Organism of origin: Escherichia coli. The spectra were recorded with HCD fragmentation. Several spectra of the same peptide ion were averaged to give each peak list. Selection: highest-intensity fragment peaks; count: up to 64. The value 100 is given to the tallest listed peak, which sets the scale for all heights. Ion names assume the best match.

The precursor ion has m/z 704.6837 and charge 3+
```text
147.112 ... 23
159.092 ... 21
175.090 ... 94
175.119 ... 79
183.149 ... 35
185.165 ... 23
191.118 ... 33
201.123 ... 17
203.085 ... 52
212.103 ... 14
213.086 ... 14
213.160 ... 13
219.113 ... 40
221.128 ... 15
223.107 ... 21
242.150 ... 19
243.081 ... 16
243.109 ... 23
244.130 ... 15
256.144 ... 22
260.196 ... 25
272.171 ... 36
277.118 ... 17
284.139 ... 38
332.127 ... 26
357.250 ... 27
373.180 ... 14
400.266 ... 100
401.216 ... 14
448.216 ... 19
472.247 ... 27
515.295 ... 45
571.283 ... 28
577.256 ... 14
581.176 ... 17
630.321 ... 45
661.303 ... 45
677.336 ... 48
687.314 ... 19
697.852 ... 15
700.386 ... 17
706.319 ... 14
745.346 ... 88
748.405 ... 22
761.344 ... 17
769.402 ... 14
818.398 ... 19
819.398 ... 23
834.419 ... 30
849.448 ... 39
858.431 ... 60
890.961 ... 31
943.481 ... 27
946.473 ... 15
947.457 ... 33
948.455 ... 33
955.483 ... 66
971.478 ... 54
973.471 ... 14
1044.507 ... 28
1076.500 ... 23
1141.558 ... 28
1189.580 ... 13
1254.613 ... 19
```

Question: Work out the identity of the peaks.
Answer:
400.27 → y3
175.09 → a2
745.35 → y6
175.12 → y1
955.48 → y15²⁺
858.43 → y7
971.48 → b8
203.09 → b2
630.32 → y5
515.30 → y4
284.14 → int. PW
272.17 → y2
890.96 → y14²⁺
834.42 → y13²⁺
1141.56 → y9
571.28 → y9²⁺
1044.51 → y8
943.48 → a8
332.13 → b3
256.14 → int. PW-CO
159.09 → imm W
1254.61 → b10
761.34 → b6
244.13 → int. DK
946.47 → y15-H2O²⁺
373.18 → y6²⁺

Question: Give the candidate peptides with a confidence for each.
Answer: AMELC(+57.02)RPLPWIDDDKPR
Reliability: 99%
Not ruled out: -